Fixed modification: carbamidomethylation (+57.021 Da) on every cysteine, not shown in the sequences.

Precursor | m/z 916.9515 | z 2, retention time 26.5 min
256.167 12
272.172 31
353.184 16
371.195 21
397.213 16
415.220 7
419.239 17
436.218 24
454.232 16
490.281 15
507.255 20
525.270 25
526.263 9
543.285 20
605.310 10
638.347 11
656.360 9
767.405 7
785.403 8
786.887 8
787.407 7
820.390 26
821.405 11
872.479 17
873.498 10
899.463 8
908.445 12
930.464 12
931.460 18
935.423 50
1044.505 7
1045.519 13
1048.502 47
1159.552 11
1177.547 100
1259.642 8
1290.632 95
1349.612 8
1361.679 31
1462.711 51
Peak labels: {"y2 +PR": 272.172, "y3 +F": 419.239, "y4 +A": 490.281, "y5 +D": 605.310, "y7 +SQ": 820.390, "y8 +D": 935.423, "y9 +L": 1048.502, "y10 +E": 1177.547, "y11 +I": 1290.632, "y12 +A": 1361.679, "y13 +T": 1462.711, "b3 +ELQ": 371.195, "b5 +TA": 543.285, "b6 +I": 656.360, "b7 +E": 785.403, "y10-H2O": 1159.552, "y14-H2O^2": 786.887, "b3-H2O": 353.184, "b4-H2O": 454.232, "b5-H2O": 525.270, "b6-H2O": 638.347, "b7-H2O": 767.405, "parent-NH3^2": 908.445, "int(TAIE)": 415.220}
Sequences that fit: {"ELQTAIELDSQDAFPR": "99%"}
PTMs: none
Molecular formula: C79H125N21O29
Error: -3.7 ppm
Cleavages seen: 11 of 15
Source protein: Serine/threonine kinase associate protein KapB (kapB, Q93NC5)
Measured neutral mass: 1831.888 Da

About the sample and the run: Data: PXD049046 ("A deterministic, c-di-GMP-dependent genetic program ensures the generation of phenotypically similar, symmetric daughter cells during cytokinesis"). Species sampled: Myxococcus xanthus. Sample details: material: cells; treatment: biotin 100 µM and cephalexin 35 µg/ml; time: 4 h; medium: 1% CTT liquid medium; extract: streptavidin enrichment of biotinylated proteins, on-bead tryptic digest. The peptides result from digestion with trypsin. Spectra were acquired by HCD fragmentation; the instrument was Orbitrap Exploris 480.